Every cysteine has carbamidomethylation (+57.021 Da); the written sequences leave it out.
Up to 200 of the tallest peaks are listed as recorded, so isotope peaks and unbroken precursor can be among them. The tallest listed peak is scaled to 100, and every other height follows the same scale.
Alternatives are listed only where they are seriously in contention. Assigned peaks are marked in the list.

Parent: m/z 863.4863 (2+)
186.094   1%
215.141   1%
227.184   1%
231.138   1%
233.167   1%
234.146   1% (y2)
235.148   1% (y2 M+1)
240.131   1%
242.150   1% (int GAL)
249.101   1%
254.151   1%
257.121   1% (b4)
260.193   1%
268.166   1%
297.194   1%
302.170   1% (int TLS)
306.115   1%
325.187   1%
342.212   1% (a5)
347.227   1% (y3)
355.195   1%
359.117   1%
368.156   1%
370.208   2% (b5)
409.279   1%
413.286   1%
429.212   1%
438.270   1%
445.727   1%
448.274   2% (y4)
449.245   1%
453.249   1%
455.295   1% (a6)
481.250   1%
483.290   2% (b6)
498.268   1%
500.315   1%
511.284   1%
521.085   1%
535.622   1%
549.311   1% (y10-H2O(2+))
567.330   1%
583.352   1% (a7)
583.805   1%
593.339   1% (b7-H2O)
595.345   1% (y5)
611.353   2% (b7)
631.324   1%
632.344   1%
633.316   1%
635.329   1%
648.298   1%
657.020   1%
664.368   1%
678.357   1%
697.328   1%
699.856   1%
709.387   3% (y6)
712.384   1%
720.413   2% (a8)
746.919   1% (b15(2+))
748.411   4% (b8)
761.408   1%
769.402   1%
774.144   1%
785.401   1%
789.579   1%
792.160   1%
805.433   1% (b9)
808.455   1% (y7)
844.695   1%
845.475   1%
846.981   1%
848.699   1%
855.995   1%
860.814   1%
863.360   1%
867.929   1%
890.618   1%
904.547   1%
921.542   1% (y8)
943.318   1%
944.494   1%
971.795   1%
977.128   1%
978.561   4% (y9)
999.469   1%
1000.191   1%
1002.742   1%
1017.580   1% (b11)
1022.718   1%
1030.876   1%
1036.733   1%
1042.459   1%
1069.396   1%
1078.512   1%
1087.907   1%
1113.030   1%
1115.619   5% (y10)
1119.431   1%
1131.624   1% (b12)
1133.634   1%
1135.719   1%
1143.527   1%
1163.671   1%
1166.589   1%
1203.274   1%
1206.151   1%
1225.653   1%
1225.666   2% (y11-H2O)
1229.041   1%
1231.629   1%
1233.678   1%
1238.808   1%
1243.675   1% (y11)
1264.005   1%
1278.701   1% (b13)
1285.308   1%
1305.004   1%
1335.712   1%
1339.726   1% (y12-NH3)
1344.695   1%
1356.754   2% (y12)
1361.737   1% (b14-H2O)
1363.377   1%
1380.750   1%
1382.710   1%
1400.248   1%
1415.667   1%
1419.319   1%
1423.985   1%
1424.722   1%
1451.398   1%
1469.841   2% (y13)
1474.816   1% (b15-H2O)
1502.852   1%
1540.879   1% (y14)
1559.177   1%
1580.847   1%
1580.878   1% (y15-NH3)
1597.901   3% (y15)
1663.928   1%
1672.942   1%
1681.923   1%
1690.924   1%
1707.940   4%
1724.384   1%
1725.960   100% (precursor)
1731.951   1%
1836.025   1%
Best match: GAGALLQHGLVNFTLSK (prob. 99%)
Modifications: none | Formula: C78H128N22O22 | Calculated monoisotopic mass: 1724.9574 Da | Mass error: +0.4 ppm | Bond coverage: 14 of 16 | Taxon: Mus musculus | Precursor neutral mass: 1724.958 Da | Stretches of unproven order: G1-A2, S16-K17

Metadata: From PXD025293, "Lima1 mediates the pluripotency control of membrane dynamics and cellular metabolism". organism=Mus musculus. Sample conditions: treatment: proximity-dependent biotinylation of Lima1 interactors; extract: anti-biotin antibody enrichment of biotinylated peptides. Digestion of the proteins employed trypsin. The instrument in this experiment was timsTOF Pro. Multiply charged fragments may be listed at their singly charged m/z, since the data were charge-deconvoluted.